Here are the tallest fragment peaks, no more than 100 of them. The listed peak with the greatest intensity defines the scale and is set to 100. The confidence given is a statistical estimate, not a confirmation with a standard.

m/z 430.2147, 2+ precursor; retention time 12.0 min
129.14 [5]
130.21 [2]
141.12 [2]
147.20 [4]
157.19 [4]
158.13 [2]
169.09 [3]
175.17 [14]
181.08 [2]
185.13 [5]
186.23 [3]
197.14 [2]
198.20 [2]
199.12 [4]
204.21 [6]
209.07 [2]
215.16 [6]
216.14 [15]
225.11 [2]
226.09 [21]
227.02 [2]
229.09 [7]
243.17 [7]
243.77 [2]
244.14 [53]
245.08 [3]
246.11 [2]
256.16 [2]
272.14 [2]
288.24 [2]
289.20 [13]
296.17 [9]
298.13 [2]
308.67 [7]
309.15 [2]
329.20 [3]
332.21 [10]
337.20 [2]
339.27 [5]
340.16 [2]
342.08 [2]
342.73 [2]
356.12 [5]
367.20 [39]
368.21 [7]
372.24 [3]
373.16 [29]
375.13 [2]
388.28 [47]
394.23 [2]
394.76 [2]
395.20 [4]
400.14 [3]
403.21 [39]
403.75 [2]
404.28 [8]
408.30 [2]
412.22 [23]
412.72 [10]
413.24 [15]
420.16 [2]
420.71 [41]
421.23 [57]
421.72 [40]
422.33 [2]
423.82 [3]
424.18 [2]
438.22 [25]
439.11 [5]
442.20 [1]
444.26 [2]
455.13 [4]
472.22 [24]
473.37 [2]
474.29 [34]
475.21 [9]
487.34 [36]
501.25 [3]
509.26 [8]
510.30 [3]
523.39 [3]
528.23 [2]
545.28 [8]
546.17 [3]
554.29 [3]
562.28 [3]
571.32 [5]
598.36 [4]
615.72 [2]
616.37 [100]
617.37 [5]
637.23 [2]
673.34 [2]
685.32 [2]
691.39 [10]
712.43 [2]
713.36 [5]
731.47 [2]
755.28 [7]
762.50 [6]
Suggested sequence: NEEVVNR - high, 99%
Formula: C34H58N12O14
Calculated monoisotopic mass: 858.4195 Da
Matched intensity: 46%
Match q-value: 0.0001
Protein match: P-type Ca(2+) transporter (AB1Y20_021595, A0AB34JMQ3)
Taxon: Prymnesium parvum
Explained peaks: 157.19 y1-H2O, 175.17 y1, 216.14 a2, 226.09 b2-H2O, 244.14 b2, 272.14 y2-NH3, 289.20 y2, 356.12 b3-NH3, 373.16 b3, 388.28 y3, 421.23 precursor-H2O++, 444.26 a4, 472.22 b4, 473.37 b4 M+1, 487.34 y4, 554.29 b5-NH3, 571.32 b5, 598.36 y5-H2O, 616.37 y5, 617.37 y5 M+1

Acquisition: The sample was obtained from Prymnesium parvum. Recorded for this sample: strain: 12B1; material: lyophilized cell pellet; extract: tryptic peptides (urea/SDS lysate). The digestion used trypsin. Instrument: Orbitrap Fusion (fragmentation by CID). MS2 resolution: low (0.5 m/z tolerance).